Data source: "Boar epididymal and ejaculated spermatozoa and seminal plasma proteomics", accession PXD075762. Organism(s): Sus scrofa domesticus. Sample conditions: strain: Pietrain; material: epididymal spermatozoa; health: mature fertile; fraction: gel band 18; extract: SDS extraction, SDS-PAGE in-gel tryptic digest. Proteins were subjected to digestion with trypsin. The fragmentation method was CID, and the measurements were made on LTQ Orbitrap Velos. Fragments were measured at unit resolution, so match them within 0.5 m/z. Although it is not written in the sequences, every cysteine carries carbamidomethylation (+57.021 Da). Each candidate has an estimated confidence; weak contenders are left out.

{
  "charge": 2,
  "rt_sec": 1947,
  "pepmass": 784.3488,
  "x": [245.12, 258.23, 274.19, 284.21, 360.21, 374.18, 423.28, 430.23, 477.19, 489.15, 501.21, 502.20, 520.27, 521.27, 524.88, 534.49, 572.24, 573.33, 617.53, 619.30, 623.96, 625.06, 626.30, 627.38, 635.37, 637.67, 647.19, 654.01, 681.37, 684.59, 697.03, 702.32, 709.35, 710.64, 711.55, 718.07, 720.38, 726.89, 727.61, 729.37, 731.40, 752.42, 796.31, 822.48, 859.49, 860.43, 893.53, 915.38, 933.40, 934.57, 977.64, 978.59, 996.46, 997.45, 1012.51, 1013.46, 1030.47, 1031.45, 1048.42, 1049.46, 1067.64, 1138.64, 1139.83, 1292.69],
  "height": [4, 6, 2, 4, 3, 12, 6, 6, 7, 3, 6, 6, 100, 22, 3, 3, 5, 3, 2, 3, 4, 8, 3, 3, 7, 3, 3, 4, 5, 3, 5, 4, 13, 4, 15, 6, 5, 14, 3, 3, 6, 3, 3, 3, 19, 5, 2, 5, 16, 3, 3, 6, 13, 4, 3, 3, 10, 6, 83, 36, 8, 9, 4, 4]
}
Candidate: DWQAAHSHDPFEK
Conf.: 0.99
Other contenders: none
Modifications: none
Chemical formula: C70H94N20O22
Error: -1.3 ppm
Share of listed intensity explained: 75%
Backbone bonds with an ion: 11 of 12
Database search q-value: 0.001
Protein match: Amine oxidase (IL4I1, A0A8D0TQD1)
Protein positions: 32-44
Protein's organism: Sus scrofa
Measured neutral mass: 1566.683 Da
Termini: one end was not made by the enzyme
Assigned peaks:
520.27  y4
1048.42  b9
1049.46  b9+i
521.27  y4+i
859.49  y7
933.40  b8
711.55  b12^2
726.89  y12^2
996.46  y8
709.35  b6
1030.47  b9-H2O
1138.64  y10
1067.64  y9
635.37  y5
430.23  b3
258.23  y2-H2O
501.21  b4
423.28  y3
681.37  a6
572.24  b5
860.43  y7+i
915.38  b8-H2O
997.45  y8+i
284.21  b2-H2O
1139.83  y10+i
1292.69  b11
934.57  b8+i
796.31  b7
274.19  a2